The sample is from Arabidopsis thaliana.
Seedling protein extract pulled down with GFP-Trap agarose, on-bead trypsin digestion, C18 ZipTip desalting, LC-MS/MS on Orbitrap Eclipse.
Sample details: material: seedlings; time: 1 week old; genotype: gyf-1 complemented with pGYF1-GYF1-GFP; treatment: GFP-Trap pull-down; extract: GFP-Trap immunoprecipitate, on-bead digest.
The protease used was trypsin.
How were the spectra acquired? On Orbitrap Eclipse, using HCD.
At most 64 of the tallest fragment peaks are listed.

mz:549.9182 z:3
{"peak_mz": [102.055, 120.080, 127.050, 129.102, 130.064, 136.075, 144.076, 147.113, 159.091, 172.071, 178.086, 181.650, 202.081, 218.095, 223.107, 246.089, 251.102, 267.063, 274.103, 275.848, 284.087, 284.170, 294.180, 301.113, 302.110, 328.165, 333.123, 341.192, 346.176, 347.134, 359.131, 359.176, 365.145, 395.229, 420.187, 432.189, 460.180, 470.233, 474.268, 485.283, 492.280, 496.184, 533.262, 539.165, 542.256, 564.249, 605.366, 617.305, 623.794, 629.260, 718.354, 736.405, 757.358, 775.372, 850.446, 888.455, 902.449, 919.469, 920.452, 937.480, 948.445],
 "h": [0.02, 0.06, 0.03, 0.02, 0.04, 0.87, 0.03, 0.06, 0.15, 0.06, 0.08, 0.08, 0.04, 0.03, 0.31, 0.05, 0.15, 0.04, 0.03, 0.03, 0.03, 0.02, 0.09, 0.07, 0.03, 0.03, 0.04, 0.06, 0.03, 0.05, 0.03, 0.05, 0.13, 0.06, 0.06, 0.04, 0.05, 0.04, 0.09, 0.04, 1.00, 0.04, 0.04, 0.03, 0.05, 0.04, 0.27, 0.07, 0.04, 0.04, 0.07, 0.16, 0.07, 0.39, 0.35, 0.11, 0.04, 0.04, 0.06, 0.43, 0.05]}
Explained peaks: imm. E at 102.055, imm. F at 120.080, y1-H2O at 129.102, a2 at 144.076, y1 at 147.113, imm. W at 159.091, b2 at 172.071, int. TGD at 274.103, b3-NH3 at 284.087, y2 at 284.170, b3 at 301.113, y3 at 341.192, int. TGDW at 460.180, y4 at 470.233, y5 at 617.305, y11(2+) at 623.794, y6 at 718.354, y7-H2O at 757.358, y7 at 775.372, y8 at 888.455
ID: NGETGDWIGTFEGHK
Estimated confidence: near certain, 99%
Modified residues: none
Calculated monoisotopic mass: 1646.7325 Da
Precursor error: +0.2 ppm
Bond coverage: 11 of 14
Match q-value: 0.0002
Another precursor seems to contribute: YSNMIPTFK (2+), giving b2 at 251.102, y2 at 294.180, b3 at 365.145, y3 at 395.229, y4 at 492.280, b4 at 496.184, y5 at 605.366, y6 at 736.405, y7 at 850.446, y8 at 937.480